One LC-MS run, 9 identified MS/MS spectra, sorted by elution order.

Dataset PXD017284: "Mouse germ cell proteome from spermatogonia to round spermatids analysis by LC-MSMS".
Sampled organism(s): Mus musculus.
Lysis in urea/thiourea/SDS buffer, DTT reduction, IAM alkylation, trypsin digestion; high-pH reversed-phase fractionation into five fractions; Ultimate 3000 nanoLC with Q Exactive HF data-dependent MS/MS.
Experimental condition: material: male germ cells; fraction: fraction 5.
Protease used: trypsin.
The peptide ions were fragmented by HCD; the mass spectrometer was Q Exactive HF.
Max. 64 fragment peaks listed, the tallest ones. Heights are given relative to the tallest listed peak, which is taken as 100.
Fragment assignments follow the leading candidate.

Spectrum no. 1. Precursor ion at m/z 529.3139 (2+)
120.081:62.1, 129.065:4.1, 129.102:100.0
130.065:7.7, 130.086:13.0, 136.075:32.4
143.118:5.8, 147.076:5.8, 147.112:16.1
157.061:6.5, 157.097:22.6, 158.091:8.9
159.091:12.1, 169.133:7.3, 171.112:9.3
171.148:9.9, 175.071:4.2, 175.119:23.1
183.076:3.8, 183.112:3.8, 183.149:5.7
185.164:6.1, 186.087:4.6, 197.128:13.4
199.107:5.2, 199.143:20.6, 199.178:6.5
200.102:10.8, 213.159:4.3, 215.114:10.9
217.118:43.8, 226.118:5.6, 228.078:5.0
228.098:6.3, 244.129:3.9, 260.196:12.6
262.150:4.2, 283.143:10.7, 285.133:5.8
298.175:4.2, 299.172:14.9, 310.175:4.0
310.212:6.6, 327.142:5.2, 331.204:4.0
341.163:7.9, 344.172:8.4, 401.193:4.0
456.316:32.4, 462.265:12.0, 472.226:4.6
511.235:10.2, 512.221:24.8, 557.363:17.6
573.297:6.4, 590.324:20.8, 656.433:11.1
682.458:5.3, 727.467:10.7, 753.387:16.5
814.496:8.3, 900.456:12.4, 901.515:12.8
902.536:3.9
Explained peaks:
y1 +K 147.112
y2 +L 260.196
y4 +PV 456.316
y5 +T 557.363
y6 +V 656.433
y7 +A 727.467
y8 +S 814.496
b2 +GV 157.097
b3 +S 244.129
y1-NH3 130.086
b3-H2O 226.118
a2 129.102
int(VTP) 298.175
int(PVL) 310.212
Putative IDs:
1) GVSSAVTPVLK | secure, 99%
Mods: none
Monoisotopic mass: 1056.6179 Da

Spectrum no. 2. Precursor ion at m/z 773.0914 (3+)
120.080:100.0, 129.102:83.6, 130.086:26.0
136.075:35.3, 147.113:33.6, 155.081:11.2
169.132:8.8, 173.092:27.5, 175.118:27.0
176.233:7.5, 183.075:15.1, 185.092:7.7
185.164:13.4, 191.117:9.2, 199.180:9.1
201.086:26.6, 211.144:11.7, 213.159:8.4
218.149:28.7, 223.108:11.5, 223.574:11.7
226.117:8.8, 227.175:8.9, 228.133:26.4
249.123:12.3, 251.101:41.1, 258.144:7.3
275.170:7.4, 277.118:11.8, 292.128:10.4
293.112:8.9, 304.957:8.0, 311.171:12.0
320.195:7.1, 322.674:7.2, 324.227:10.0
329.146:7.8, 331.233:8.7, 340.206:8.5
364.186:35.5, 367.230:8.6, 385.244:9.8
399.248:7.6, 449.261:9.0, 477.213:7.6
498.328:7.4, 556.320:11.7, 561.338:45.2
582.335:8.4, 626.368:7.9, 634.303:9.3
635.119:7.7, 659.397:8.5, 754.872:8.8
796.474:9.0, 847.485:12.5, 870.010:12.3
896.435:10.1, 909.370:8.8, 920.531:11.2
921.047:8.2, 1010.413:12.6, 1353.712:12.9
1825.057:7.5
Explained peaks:
y1 +K 147.113
y2 +A 218.149
y3 +I 331.233
y14(2+) 796.474
y15(2+) +F 870.010
y16(2+) +T 920.531
b2 +EA 201.086
y1-H2O 129.102
y1-NH3 130.086
b2-H2O 183.075
a2 173.092
imm F 120.080
Putative IDs:
1) EAFETFINKRPNKPAELIAK isolated at M+1 | probable, 90%
Mods: none
Monoisotopic mass: 2315.2638 Da

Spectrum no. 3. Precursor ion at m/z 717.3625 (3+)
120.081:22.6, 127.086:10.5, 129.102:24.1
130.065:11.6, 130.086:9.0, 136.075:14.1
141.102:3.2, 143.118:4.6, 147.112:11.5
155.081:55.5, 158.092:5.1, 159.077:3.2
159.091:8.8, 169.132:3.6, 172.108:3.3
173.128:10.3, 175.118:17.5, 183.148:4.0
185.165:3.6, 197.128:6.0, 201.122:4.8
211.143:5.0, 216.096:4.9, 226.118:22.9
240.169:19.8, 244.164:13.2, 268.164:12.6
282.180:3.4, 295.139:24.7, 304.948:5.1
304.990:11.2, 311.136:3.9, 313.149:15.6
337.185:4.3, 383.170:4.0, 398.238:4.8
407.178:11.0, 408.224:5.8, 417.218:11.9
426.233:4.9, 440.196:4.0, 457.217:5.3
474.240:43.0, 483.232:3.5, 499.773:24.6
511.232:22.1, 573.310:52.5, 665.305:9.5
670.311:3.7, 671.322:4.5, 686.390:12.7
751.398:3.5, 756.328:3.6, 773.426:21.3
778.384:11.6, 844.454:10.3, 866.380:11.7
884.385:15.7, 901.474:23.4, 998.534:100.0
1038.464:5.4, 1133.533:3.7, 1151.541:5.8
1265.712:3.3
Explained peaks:
y1 +R 175.118
y5 417.218
y6 +G 474.240
y7 +V 573.310
y8 +I 686.390
y9 +S 773.426
y10 +A 844.454
y11 +G 901.474
y12 +P 998.534
y12(2+) 499.773
y15 +PGI 1265.712
b2 +QS 216.096
b8 756.328
b10 +GA 884.385
b12 +PG 1038.464
b13 +I 1151.541
y1-NH3 158.092
y6-NH3 457.217
b10-H2O 866.380
b13-H2O 1133.533
int(PG-CO) 127.086
int(PG) 155.081
int(GT) 159.077
int(SI-CO) 173.128
int(IP-CO) 183.148
int(SI) 201.122
int(IP) 211.143
int(GAP) 226.118
int(PGI) 268.164
int(PGAS) 313.149
int(PPGM) 383.170
int(PGASI) 426.233
int(PPGMG) 440.196
int(PPGMGA) 511.232
Putative IDs:
1) QSGTPPGMGAPGIPGASIVGGAGGR isolated at M+1 | secure, 99%
Mods: none
Monoisotopic mass: 2148.0746 Da

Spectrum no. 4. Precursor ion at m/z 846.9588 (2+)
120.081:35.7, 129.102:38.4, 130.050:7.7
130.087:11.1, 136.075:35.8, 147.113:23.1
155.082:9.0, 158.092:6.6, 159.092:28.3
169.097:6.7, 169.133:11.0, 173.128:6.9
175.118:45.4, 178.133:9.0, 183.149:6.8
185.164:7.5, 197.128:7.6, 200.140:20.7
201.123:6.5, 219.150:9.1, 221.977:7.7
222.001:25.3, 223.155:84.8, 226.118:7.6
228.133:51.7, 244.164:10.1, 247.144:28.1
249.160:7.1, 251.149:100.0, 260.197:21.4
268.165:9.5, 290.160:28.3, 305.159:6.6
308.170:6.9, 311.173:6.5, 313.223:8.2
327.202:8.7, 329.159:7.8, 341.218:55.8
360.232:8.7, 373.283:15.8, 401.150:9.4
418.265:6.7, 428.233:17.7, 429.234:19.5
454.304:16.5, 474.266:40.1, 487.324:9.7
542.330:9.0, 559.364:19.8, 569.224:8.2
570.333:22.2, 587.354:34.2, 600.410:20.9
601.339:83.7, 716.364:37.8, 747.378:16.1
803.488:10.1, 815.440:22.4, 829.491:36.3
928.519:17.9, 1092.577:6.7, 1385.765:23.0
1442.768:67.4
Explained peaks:
y1 +R 175.118
y6 601.339
y7 +N(deam) 716.364
y8 +V 815.440
y9 +L 928.519
y14 1442.768
b2 +HL 251.149
b3 +G 308.170
b10 1092.577
y1-NH3 158.092
b3-H2O 290.160
a2 223.155
int(GP) 155.082
int(PV-CO) 169.133
int(PV) 197.128
int(IN-CO) 200.140
int(IN) 228.133
int(LGP) 268.165
int(VNFL) 474.266
imm F 120.081
Putative IDs:
1) HLGPVNFLVN(deam)AAGINR | probable, 90%
Mods: deamidation on N10
Monoisotopic mass: 1691.9107 Da

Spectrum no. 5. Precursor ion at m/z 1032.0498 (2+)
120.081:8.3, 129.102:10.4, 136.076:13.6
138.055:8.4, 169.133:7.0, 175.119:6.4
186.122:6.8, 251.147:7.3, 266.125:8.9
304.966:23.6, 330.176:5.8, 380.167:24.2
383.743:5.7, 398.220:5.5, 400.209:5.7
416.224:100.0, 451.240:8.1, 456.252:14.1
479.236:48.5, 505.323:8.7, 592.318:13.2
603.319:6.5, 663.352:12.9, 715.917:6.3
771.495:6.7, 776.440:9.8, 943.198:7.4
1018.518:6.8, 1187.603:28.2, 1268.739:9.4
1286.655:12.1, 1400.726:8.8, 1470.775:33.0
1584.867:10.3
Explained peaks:
y1 +R 175.119
y4 +PSG 416.224
y13 1187.603
y14 +V 1286.655
y16 +AL 1470.775
b3 +AGH 266.125
b4 +N 380.167
b5 +V 479.236
b6 +I 592.318
b7 +A 663.352
b8 +L 776.440
y4-H2O 398.220
a5 451.240
Putative IDs:
1) AGHNVIALVGGSTALLGDPSGR isolated at M+1 | probable, 90%
Mods: none
Monoisotopic mass: 2061.0967 Da

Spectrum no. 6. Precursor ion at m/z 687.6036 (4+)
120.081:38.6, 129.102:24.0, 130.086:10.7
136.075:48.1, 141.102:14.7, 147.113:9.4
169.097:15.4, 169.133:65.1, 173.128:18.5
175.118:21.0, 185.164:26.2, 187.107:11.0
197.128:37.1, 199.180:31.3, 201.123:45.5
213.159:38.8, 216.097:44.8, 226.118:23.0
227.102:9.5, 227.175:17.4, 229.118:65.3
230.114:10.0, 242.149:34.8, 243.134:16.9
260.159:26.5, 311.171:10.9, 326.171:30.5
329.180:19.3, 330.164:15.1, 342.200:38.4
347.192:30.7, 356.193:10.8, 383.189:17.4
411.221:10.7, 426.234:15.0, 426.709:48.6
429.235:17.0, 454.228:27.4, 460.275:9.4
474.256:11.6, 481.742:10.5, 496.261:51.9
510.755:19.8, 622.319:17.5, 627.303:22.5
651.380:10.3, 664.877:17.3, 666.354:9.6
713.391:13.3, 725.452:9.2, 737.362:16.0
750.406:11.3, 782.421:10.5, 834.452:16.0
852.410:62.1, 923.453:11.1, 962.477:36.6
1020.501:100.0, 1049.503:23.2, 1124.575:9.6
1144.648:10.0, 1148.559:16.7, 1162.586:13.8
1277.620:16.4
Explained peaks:
y1 +R 175.118
y4 +PHS 496.261
y5 +M 627.303
y7 +PQ 852.410
y7(2+) 426.709
y8 +A 923.453
y9 +P 1020.501
y9(2+) 510.755
y11 +GA 1148.559
y14(2+) +PVE 737.362
b2 +IL 227.175
b7 713.391
b8-H2O 782.421
a2 199.180
int(GAP) 226.118
int(PVE) 326.171
int(LGGQ) 356.193
int(PVEG) 383.189
int(PVEGA) 454.228
Putative IDs:
1) ILGGQLMSVSSSLPVEGAPAPQMPHSR isolated at M+1 | probable, 90%
Mods: none
Monoisotopic mass: 2745.3942 Da

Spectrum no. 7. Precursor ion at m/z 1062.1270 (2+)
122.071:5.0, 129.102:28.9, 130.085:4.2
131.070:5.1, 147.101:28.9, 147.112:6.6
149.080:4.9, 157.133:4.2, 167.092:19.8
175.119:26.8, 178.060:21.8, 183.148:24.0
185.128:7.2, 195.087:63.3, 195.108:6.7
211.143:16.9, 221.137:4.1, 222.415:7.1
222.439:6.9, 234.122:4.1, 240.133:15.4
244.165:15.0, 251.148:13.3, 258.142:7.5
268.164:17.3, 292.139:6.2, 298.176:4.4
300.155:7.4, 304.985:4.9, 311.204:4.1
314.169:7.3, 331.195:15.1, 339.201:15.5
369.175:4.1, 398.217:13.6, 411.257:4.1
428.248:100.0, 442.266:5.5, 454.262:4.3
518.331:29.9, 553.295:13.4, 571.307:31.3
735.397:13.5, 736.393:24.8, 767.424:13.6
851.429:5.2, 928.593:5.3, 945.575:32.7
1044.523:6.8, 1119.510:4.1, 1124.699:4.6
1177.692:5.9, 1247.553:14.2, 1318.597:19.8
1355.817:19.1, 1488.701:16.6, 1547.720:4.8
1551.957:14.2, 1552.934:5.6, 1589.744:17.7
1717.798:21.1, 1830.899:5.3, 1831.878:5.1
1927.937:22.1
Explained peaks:
y1 +K 147.112
y3 +PS 331.195
y4 +P 428.248
y9 945.575
y13 1355.817
y15 +PV 1551.957
b2 +AL 185.128
b3 +E 314.169
b4 +K 442.266
b5 +E 571.307
b7 +PV 767.424
b11 1177.692
y1-H2O 129.102
y1-NH3 130.085
b5-H2O 553.295
a2 157.133
int(PSI) 298.176
int(PSIL) 411.257
int(KEPV) 454.262
int(PPPLI) 518.331
Putative IDs:
1) ALEKEPVPSILPPPLIPPSK isolated at M+1 | probable, 90%
Mods: none
Monoisotopic mass: 2121.2449 Da

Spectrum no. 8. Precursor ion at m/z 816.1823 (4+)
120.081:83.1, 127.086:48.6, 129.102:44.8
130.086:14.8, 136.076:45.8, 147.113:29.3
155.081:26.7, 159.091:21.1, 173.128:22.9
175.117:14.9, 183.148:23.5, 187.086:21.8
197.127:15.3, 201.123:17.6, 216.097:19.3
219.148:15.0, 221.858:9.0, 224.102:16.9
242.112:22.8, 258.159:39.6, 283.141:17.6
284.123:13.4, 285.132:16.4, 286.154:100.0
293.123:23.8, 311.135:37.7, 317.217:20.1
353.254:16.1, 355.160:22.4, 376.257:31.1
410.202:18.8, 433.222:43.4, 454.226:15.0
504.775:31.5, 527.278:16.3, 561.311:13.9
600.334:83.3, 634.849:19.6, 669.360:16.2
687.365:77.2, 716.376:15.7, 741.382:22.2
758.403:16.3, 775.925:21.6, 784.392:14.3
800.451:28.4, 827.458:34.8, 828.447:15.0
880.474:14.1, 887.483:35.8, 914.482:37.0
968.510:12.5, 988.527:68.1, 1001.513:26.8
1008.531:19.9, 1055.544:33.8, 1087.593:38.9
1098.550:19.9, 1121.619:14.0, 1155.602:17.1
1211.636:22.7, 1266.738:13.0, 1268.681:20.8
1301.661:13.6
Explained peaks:
y1 +K 147.113
y3 +AV 317.217
y6 +PGE 600.334
y7 +S 687.365
y8 +L 800.451
y9 +S 887.483
y10 +T 988.527
y11 +V 1087.593
b8 880.474
b9 +Q 1008.531
b9(2+) 504.775
b10 +L 1121.619
b10(2+) 561.311
b11 +F 1268.681
b11(2+) 634.849
b12(2+) +Y 716.376
y1-H2O 129.102
y1-NH3 130.086
y7-H2O 669.360
int(PGS-H2O) 224.102
int(PGS) 242.112
int(QPG) 283.141
int(PGE) 284.123
int(PGEA) 355.160
int(FYV) 410.202
int(PGEAV) 454.226
int(PGSSVV) 527.278
imm F 120.081
imm Y 136.076
Putative IDs:
1) IGPIKNEQQLFYVSQPGSSVVTSLSPGEAVK isolated at M+2 | probable, 90%
Mods: none
Monoisotopic mass: 3258.7136 Da

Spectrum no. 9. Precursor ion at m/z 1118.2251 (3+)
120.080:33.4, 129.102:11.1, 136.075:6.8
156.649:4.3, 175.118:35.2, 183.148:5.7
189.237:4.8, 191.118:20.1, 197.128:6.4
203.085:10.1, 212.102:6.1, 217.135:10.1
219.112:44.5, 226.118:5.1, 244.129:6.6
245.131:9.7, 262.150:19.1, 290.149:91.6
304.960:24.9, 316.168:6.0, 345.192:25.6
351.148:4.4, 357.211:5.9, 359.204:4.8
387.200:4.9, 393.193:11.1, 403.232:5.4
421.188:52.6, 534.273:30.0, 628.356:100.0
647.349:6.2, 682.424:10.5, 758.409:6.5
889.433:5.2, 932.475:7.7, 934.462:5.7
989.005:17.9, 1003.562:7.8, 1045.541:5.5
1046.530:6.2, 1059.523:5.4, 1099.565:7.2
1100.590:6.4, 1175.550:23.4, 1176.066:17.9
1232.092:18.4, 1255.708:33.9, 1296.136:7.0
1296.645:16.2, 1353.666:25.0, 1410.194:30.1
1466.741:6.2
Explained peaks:
y1 +R 175.118
y6 682.424
y12 1255.708
y12(2+) 628.356
y18(2+) 932.475
y19(2+) +I 989.005
y20(2+) +D 1046.530
y22(2+) +EE 1175.550
y23(2+) +L 1232.092
y24(2+) +K 1296.136
y25(2+) +D 1353.666
y26(2+) +I 1410.194
y27(2+) +I 1466.741
b2 +AF 219.112
b3 +A 290.149
b4 +M 421.188
b5 +I 534.273
b6 +I 647.349
b9 +DKL 1003.562
a2 191.118
a4 393.193
int(PV) 197.128
int(AM) 203.085
int(MI-CO) 217.135
int(DK) 244.129
int(MI) 245.131
int(AMI) 316.168
int(IDK) 357.211
imm F 120.080
y24(2+)+i 1296.645
Putative IDs:
1) AFAMIIDKLEEDISSSMTN(deam)STAASRPPVTLR | probable, 90%
Mods: deamidation on N19
Monoisotopic mass: 3351.6690 Da